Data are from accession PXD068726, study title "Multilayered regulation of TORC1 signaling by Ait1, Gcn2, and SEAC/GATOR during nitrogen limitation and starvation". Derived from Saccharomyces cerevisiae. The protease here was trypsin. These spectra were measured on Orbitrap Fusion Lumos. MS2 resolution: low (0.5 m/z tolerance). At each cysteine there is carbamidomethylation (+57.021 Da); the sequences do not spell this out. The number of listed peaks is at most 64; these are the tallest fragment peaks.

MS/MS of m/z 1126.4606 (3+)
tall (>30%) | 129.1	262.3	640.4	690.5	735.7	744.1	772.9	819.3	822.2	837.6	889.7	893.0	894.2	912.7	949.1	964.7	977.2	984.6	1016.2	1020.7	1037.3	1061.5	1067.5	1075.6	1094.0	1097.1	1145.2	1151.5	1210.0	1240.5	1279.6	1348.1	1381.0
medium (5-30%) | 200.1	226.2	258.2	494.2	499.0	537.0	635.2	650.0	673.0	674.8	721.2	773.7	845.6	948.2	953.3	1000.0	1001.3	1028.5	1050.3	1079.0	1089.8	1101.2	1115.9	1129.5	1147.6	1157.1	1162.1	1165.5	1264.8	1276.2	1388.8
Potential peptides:
  T(ph)QSSESRLY(ph)ELSAEDLEKEEEEEDEDK (confidence 20%)
  T(ph)QSSESRLYELS(ph)AEDLEKEEEEEDEDK (confidence 15%)
  T(ph)QSS(ph)ESRLYELSAEDLEKEEEEEDEDK (confidence 10%)
  T(ph)QS(ph)SESRLYELSAEDLEKEEEEEDEDK (confidence 10%)
Matched peaks (top candidate): 129.1 (y1-18); 262.3 (y2); 635.2 (y5); 640.4 (y10^2); 819.3 (y13^2); 1001.3 (b17-98^2); 1050.3 (b17^2); 1094.0 (p-98^3); 1129.5 (b19-98^2); 1151.5 (y9); 1279.6 (y10)